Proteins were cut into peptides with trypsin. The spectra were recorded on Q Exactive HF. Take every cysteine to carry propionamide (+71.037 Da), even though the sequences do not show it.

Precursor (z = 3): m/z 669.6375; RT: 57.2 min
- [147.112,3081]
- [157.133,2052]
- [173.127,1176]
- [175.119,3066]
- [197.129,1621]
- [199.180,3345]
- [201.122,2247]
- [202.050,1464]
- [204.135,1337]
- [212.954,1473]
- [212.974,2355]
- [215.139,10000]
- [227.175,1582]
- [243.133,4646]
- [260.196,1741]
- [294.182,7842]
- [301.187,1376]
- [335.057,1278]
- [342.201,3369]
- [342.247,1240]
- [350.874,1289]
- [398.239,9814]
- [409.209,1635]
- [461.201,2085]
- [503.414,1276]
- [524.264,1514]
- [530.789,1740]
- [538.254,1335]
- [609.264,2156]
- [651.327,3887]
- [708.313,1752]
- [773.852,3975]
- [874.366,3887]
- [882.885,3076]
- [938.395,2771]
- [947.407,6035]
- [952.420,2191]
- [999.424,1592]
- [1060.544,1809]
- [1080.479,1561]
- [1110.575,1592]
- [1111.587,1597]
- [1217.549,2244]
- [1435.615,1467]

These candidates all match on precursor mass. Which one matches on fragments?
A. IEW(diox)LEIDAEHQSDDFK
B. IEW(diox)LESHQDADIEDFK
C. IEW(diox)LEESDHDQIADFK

B (IEW(diox)LESHQDADIEDFK). Series b and y, matched ions: 8 for A, 14 for B and 8 for C.

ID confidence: good, 90%
Annotated peaks: y1 147.112 | a2 215.139 | b2 243.133 | y2 294.182 | y3 409.209 | b3 461.201 | y4 538.254 | y10^2+ 609.264 | y5 651.327 | y12-H2O^2+ 708.313 | y13^2+ 773.852 | y14-NH3^2+ 874.366 | y14^2+ 882.885 | y15-H2O^2+ 938.395 | y15^2+ 947.407 | y8 952.420 | y9 1080.479 | y10 1217.549